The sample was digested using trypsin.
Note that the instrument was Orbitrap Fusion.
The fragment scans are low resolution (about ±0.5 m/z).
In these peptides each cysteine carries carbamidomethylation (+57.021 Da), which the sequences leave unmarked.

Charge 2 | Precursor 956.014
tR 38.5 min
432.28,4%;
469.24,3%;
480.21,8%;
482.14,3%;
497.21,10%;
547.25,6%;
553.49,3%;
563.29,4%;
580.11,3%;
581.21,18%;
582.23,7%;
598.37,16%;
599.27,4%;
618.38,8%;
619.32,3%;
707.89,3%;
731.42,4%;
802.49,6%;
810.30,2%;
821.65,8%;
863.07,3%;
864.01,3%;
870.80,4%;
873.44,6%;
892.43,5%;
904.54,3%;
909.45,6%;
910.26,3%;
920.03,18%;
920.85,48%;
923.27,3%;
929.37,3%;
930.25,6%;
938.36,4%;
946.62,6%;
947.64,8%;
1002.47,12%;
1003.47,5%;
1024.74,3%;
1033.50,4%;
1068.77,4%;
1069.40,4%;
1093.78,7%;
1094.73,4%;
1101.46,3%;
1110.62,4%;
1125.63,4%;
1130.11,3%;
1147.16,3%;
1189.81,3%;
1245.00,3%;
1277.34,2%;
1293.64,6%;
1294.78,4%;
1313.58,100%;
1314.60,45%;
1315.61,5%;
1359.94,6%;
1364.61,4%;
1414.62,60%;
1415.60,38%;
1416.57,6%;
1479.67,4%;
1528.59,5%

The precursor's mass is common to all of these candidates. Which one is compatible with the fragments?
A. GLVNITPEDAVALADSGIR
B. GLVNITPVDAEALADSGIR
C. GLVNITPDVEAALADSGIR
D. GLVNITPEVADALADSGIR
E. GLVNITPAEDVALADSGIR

Which one? C, GLVNITPDVEAALADSGIR.

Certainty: secure, 99%
Peak assignments: 432.28 = y(4); 547.25 = y(5); 618.38 = y(6); 731.42 = y(7); 802.49 = y(8); 873.44 = y(9); 1002.47 = y(10); 1101.46 = y(11); 1313.58 = y(13); 1414.62 = y(14); 707.89 = y(14)++; 497.21 = b(5); 598.37 = b(6); 810.30 = b(8); 909.45 = b(9); 1293.64 = b(13); 1364.61 = b(14); 1479.67 = b(15); 480.21 = b(5)-NH3; 581.21 = b(6)-NH3; 892.43 = b(9)-NH3; 469.24 = a(5); 582.23 = b(6)-NH3 13C; 599.27 = b(6) 13C; 619.32 = y(6) 13C; 910.26 = b(9) 13C; 1003.47 = y(10) 13C; 1294.78 = b(13) 13C; 1314.60 = y(13) 13C; 1415.60 = y(14) 13C